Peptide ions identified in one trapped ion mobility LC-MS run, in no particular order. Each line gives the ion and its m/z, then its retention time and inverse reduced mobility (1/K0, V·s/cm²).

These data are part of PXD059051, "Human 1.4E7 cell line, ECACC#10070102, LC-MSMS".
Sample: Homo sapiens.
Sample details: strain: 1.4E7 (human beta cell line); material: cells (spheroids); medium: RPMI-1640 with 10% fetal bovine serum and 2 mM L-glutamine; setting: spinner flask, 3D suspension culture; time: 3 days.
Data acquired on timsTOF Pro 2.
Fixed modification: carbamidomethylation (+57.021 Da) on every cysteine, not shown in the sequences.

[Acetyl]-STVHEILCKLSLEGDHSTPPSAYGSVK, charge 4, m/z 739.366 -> 1/K0 0.904, RT 37.5 min
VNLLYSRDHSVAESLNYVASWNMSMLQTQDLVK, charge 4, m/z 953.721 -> 1/K0 0.885, RT 42.2 min
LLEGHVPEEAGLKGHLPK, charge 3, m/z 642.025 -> 1/K0 0.942, RT 20.0 min
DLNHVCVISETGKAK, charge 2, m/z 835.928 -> 1/K0 1.106, RT 15.3 min
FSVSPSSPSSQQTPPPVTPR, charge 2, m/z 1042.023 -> 1/K0 1.144, RT 21.7 min
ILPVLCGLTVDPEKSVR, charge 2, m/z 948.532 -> 1/K0 1.216, RT 36.6 min
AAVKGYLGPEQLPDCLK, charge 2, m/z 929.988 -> 1/K0 1.141, RT 28.4 min
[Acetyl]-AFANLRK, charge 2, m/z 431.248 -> 1/K0 0.778, RT 20.1 min
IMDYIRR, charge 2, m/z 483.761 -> 1/K0 0.817, RT 14.7 min
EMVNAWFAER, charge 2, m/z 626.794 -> 1/K0 0.909, RT 32.4 min
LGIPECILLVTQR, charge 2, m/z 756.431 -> 1/K0 1.020, RT 41.1 min
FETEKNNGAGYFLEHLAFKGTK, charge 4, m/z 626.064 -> 1/K0 0.860, RT 32.9 min
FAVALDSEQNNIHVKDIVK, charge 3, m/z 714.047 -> 1/K0 0.936, RT 27.7 min
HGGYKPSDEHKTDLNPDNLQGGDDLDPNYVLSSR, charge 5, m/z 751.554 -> 1/K0 0.969, RT 25.9 min
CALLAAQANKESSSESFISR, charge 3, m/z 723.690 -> 1/K0 0.986, RT 23.6 min
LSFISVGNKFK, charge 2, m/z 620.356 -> 1/K0 0.971, RT 28.5 min
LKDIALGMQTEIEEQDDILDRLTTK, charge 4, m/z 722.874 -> 1/K0 0.886, RT 39.0 min
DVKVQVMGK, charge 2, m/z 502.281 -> 1/K0 0.833, RT 13.1 min
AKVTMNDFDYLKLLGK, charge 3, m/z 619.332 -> 1/K0 0.853, RT 36.2 min
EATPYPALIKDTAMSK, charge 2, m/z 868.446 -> 1/K0 1.082, RT 27.9 min
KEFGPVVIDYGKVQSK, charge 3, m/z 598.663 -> 1/K0 0.904, RT 23.2 min
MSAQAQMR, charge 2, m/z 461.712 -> 1/K0 0.788, RT 11.3 min
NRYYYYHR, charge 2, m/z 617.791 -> 1/K0 0.904, RT 9.0 min
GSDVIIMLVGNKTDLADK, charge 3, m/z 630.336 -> 1/K0 0.867, RT 36.1 min
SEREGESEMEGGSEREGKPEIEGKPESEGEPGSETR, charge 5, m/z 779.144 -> 1/K0 0.985, RT 10.2 min
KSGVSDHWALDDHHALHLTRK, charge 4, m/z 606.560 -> 1/K0 0.846, RT 15.6 min
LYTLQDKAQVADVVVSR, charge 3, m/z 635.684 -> 1/K0 0.919, RT 27.3 min
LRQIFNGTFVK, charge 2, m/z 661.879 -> 1/K0 0.959, RT 25.4 min
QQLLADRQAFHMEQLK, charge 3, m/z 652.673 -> 1/K0 0.921, RT 24.6 min
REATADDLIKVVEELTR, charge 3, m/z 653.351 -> 1/K0 0.932, RT 42.3 min
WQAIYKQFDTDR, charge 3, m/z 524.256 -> 1/K0 0.767, RT 25.2 min
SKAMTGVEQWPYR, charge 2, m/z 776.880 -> 1/K0 1.004, RT 21.4 min
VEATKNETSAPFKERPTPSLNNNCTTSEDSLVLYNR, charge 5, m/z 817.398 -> 1/K0 1.006, RT 24.8 min
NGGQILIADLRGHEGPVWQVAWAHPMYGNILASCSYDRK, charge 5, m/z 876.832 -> 1/K0 1.084, RT 38.8 min
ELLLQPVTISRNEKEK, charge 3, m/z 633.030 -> 1/K0 0.887, RT 23.7 min
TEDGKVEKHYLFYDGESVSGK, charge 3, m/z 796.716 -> 1/K0 0.923, RT 19.2 min
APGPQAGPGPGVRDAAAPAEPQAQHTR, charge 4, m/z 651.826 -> 1/K0 0.904, RT 12.6 min
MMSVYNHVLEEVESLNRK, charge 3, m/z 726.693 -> 1/K0 0.943, RT 38.5 min
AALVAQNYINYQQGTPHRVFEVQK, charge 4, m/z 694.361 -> 1/K0 0.935, RT 27.6 min
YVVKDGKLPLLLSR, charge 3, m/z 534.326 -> 1/K0 0.823, RT 28.9 min
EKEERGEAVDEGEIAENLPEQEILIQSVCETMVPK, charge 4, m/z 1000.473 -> 1/K0 1.096, RT 41.0 min
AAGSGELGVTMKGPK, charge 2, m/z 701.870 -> 1/K0 1.013, RT 14.5 min
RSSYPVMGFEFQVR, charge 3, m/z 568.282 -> 1/K0 0.859, RT 33.4 min
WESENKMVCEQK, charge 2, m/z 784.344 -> 1/K0 1.007, RT 10.9 min
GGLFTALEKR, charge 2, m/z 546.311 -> 1/K0 0.875, RT 26.6 min
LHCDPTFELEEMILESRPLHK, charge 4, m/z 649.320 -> 1/K0 0.865, RT 39.7 min